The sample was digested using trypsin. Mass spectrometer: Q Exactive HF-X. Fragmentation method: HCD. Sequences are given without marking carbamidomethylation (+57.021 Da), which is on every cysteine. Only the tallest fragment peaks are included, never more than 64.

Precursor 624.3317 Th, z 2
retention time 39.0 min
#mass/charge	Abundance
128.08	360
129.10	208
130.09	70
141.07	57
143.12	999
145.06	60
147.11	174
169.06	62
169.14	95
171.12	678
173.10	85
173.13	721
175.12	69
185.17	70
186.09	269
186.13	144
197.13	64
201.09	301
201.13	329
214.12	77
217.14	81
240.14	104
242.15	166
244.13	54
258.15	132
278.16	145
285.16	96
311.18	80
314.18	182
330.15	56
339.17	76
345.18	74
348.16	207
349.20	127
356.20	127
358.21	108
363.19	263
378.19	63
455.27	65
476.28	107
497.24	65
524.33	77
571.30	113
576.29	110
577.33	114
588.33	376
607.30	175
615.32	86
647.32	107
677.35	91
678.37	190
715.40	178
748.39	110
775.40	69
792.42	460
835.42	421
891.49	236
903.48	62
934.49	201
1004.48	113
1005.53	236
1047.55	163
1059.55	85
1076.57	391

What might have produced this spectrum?
AEIVSATQAAMR
ID confidence: 99%

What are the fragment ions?
m/z 173.10: a2
m/z 175.12: y1
m/z 201.09: b2
m/z 314.18: b3
m/z 615.32: p-H2O 2+
m/z 677.35: y6
m/z 748.39: y7
m/z 835.42: y8
m/z 934.49: y9
Probable second peptide in the scan: AVANVNTTISEK [z=2] - y1 147.11, b2 171.12, b3 242.15, b4 356.20, y3 363.19, b5 455.27, y4 476.28, y5 577.33, y6 678.37, y7 792.42, y8 891.49, y9 1005.53, y10 1076.57